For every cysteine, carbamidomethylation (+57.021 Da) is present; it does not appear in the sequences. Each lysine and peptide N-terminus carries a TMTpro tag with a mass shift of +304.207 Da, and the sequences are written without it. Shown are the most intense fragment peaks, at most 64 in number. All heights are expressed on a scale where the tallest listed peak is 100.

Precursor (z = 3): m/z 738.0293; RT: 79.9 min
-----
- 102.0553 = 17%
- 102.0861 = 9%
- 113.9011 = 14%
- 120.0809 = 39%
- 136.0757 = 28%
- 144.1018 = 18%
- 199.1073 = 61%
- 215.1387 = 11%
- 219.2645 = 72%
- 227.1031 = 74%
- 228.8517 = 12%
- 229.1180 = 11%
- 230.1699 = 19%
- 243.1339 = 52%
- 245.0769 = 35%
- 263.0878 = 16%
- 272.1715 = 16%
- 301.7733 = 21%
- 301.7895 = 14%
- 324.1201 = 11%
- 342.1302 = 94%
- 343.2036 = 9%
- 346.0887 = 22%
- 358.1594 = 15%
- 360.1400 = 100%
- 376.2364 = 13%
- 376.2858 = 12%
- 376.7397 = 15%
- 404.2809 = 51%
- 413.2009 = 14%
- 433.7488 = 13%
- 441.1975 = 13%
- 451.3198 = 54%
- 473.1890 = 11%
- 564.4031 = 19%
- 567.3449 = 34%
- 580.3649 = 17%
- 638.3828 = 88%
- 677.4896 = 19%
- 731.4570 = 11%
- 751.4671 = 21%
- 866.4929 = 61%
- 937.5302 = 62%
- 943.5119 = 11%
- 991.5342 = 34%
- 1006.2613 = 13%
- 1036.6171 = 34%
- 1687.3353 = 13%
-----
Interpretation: VYALDAVFDNPEDVPED
Chance of being right: 99%
Molecular formula: C93[13C]7H147N19[15N]2O35; Precursor error: +5.3 ppm; Matched intensity: 57%; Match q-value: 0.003; Precursor neutral mass: 2211.066 Da; Cleavage: one end was not made by the enzyme; Residues whose order the peaks leave open: V7-V14, E16-D17
Explained peaks: y2 = 263.0878, y3 = 360.1400, b1 = 404.2809, b2 = 567.3449, b3 = 638.3828, b4 = 751.4671, b5 = 866.4929, b6 = 937.5302, y2-H2O = 245.0769, y3-H2O = 342.1302, y4-H2O = 441.1975, a1 = 376.2858, internal PE-CO = 199.1073, internal PE = 227.1031, internal LD = 229.1180, imm. E = 102.0553, imm. F = 120.0809, imm. Y = 136.0757

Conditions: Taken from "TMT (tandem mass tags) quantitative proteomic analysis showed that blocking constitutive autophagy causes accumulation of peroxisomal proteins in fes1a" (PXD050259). The sample under study is from Arabidopsis thaliana. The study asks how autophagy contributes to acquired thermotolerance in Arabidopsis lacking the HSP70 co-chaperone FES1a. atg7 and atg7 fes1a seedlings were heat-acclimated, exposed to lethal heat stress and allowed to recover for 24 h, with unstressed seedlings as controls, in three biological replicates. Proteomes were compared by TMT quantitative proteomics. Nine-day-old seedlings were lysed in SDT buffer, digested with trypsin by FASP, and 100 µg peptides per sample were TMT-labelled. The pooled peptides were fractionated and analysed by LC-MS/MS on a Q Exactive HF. The digest was prepared with trypsin. The instrument in this experiment was Q Exactive HF; ions were fragmented by HCD.